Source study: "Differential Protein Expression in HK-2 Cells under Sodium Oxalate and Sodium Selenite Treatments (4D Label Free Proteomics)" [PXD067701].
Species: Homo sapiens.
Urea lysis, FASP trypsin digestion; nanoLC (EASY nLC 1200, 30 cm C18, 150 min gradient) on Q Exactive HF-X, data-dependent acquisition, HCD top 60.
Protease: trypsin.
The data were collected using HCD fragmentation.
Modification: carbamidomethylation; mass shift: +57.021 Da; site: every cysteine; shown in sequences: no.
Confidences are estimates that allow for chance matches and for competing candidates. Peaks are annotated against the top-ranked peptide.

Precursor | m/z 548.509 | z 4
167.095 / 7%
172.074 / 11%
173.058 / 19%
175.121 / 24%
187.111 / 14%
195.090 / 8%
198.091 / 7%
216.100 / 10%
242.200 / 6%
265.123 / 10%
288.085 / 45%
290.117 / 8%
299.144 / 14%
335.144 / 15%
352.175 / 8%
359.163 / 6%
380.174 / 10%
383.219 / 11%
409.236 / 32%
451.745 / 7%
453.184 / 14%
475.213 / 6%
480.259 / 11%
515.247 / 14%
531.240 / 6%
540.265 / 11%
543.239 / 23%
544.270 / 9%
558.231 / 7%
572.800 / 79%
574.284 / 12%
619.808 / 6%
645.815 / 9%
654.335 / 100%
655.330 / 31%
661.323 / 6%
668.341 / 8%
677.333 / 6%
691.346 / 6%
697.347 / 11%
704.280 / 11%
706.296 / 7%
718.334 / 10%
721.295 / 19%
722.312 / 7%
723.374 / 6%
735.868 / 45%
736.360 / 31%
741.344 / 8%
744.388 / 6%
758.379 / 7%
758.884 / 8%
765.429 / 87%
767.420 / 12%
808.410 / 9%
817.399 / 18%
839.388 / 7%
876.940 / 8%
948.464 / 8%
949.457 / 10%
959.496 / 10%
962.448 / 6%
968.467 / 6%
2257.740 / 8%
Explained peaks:
| m/z | ion |
|---|---|
| 175.121 | y(1) +R |
| 409.236 | y(3) +PH |
| 765.429 | y(6) +PMK |
| 383.219 | y(6)++ |
| 451.745 | y(7)++ +H |
| 480.259 | y(8)++ +G |
| 572.800 | y(10)++ +GQ |
| 654.335 | y(11)++ +Y |
| 735.868 | y(12)++ +Y |
| 817.399 | y(13)++ +Y |
| 173.058 | b(2) +DG |
| 288.085 | b(3) +D |
| 721.295 | b(7) |
| 645.815 | y(11)-NH3++ |
| 167.095 | internal GH-CO |
| 172.074 | internal GN |
| 195.090 | internal GH |
| 380.174 | internal GQGH |
Shortlist:
1. DGDVGNYYYGQGHPMKPHR (prob. 99%)
Intensity explained: 54% | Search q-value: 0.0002 | Protein match: Histone deacetylase 1 (HDAC1, Q13547) | Protein positions: 16-34 | Species: Homo sapiens | Order taken from the database: D1-G2, V4-N6, G10-Q11, P14-K16, P17-H18